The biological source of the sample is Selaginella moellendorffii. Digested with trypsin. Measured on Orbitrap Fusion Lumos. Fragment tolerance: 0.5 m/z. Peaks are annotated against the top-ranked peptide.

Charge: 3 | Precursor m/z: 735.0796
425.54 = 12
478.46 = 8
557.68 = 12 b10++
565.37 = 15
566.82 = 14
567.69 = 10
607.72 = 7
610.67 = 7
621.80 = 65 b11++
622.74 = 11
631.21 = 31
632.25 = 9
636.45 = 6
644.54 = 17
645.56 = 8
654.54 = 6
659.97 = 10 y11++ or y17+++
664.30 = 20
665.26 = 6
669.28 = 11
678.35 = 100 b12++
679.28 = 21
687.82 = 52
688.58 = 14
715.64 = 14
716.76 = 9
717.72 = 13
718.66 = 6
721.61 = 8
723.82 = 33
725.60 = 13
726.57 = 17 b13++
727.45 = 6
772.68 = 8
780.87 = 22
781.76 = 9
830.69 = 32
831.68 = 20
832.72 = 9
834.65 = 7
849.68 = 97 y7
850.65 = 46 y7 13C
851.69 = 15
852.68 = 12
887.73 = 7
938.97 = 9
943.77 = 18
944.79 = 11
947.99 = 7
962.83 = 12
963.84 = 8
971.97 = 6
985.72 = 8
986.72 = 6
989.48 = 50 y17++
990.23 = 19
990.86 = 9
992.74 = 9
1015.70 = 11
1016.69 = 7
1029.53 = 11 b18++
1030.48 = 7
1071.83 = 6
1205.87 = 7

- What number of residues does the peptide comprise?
  A total of 19 residues.

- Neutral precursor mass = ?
  2202.217 Da, calculated as (m/z − 1.00728) × 3.

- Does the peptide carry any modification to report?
  The answer is no.

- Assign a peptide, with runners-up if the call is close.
  LITGHLHLLDQLPNQSLYK, high, 99%